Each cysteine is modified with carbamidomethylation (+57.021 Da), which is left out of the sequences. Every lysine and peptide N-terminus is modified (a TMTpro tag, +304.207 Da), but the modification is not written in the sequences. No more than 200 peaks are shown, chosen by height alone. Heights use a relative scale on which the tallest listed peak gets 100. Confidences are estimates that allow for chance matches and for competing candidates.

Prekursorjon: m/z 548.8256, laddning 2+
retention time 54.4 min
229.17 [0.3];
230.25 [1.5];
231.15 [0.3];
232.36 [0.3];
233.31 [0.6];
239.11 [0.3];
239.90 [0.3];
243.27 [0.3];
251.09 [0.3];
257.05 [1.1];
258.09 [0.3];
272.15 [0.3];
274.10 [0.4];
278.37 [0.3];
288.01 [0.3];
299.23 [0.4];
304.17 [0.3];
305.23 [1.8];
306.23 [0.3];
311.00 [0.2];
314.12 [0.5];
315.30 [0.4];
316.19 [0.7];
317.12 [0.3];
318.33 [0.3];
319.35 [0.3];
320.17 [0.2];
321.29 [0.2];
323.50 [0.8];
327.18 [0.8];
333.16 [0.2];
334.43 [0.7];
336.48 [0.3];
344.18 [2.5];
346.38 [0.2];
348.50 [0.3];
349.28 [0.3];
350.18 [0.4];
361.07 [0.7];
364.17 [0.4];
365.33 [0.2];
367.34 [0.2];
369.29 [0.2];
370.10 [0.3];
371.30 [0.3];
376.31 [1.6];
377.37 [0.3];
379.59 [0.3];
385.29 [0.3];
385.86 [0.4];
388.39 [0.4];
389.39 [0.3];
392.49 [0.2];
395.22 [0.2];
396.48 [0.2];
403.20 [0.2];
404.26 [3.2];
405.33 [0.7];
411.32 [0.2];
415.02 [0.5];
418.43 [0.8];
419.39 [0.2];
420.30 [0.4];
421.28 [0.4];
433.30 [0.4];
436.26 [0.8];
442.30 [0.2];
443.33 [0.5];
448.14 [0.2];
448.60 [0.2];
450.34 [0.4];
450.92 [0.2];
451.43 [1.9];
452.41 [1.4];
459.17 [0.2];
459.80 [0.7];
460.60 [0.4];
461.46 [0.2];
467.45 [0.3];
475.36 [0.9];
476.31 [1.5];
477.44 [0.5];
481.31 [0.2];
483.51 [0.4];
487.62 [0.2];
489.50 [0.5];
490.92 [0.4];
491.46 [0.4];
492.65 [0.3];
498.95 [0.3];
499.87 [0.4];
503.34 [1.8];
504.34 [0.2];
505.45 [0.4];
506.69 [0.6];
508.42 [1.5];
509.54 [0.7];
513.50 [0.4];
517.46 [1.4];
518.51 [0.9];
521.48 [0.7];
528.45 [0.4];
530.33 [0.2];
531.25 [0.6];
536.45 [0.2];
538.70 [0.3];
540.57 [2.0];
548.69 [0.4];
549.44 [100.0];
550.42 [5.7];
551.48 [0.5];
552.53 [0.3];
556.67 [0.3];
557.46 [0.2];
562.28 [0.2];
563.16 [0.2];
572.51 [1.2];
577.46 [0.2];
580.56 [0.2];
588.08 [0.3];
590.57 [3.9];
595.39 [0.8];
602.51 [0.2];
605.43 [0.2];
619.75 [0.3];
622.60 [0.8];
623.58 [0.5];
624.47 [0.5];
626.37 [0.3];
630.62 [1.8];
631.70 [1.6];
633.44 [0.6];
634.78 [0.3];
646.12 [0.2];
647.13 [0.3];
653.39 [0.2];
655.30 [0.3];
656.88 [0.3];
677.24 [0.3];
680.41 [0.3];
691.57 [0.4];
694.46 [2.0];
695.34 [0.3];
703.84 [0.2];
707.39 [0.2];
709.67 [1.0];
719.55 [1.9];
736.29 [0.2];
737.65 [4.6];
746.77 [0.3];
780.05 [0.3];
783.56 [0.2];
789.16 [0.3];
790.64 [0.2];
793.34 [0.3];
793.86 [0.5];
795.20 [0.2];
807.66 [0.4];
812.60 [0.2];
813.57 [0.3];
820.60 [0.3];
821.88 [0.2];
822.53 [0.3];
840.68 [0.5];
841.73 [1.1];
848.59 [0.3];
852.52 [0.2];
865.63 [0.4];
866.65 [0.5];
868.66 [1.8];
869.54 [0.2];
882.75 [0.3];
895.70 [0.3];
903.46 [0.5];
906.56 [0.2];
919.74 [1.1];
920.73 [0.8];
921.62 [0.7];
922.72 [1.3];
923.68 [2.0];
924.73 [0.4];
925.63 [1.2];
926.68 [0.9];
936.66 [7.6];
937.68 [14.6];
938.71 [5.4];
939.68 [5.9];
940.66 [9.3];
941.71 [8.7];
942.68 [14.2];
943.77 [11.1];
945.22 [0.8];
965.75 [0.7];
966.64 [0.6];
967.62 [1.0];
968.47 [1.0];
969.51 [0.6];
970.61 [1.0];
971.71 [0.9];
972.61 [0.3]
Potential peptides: {"VAFVSGGR": "90%"}
Formula: C43[13C]7H82N12[15N]2O13; Calculated monoisotopic mass: 1095.6361 Da; Intensity explained: 2%; Backbone bonds with an ion: 2 of 7; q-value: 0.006; Protein's organism: Mus musculus; Precursor neutral mass: 1095.637 Da; Order not fixed by the main ion series: A2-G7
Peak annotations: 404.26 b1, 922.72 b7, 405.33 b1 13C

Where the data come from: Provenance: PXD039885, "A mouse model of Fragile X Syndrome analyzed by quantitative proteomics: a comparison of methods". In terms of species, the sample is from Mus musculus. The study compares seven quantitative proteomics strategies (label-free DDA, BoxCar, DIA, and several TMTpro methods including MS2, SPS-MS3, real-time search and complementary ion quantification) on cerebellum from wild type and Fmr1 knockout mice, a model of Fragile X Syndrome. Four biological replicates per genotype, each pooled from three mice, were prepared. In TMT runs all samples of both genotypes are multiplexed in one run. Sample details: material: cerebellum; tmt mix: wild type and Fmr1 knockout. The proteins had been digested by trypsin. Instrument used: Orbitrap Eclipse. Fragmentation used: HCD. Fragment masses are of low resolution, good to about 0.5 m/z.